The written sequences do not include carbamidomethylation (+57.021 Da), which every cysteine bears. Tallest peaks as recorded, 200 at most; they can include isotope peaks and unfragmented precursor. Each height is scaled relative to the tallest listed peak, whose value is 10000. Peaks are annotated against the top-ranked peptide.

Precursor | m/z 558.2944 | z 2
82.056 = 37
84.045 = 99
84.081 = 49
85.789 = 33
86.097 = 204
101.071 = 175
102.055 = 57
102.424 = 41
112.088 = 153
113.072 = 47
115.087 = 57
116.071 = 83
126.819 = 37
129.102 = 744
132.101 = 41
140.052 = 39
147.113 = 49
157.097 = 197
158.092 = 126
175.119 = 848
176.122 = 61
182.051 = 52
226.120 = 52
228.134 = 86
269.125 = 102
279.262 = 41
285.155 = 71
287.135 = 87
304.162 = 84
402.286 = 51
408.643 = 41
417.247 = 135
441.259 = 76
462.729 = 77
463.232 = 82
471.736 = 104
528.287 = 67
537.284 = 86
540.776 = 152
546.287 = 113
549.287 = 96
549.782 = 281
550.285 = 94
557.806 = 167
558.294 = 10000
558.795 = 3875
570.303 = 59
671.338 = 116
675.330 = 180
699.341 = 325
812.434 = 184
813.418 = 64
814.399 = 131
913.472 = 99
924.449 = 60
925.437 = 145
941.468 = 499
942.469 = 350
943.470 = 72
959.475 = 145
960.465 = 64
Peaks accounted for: y1 +R = 175.119, y2 +E = 304.162, y3 +I = 417.247, y4 +E = 546.287, y5 +E = 675.330, b2 +GV = 157.097, b3 +Q = 285.155, b4 +R = 441.259, b5 +E = 570.303, b6 +E = 699.341, b8 +IE = 941.468, y1-NH3 = 158.092, y2-NH3 = 287.135, y6-H2O = 813.418, y6-NH3 = 814.399, y7-NH3++ = 471.736, b8-NH3 = 924.449, b8-NH3++ = 462.729, a2 = 129.102, a8 = 913.472, precursor-H2O++ = 549.287, precursor-NH3++ = 549.782, precursor++ = 558.294, int(VQ) = 228.134, imm. E-H2O = 84.045, imm. L/I = 86.097, imm. Q = 101.071, imm. E = 102.055, imm. R-NH3 = 112.088, y1 M+1 = 176.122, b8-NH3++ M+1 = 463.232, precursor-NH3++ M+1 = 550.285, precursor++ M+1 = 558.795, b8 M+1 = 942.469, b8 M+2 = 943.470
Candidate sequences:
#1 GVQREEIER - 99%
Elemental formula: C45H78N16O17; Monoisotopic mass: 1114.5731 Da; Intensity explained: 91%; Backbone bonds with an ion: 7 of 8; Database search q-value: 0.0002; Protein match: Elongation factor Tu (tuf, B0MHF0); Measured neutral mass: 1114.574 Da; Order not fixed by the main ion series: G1-V2

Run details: Species in the dataset: Anaerostipes caccae and Pseudoramibacter alactolyticus. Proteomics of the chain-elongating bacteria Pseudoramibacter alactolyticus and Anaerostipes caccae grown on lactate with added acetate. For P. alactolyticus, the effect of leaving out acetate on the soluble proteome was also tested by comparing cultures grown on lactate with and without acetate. Experimental condition: material: cells; time: mid-exponential phase. Peptides were produced with trypsin as the protease. Instrument used: Q Exactive. Fragmentation used: HCD.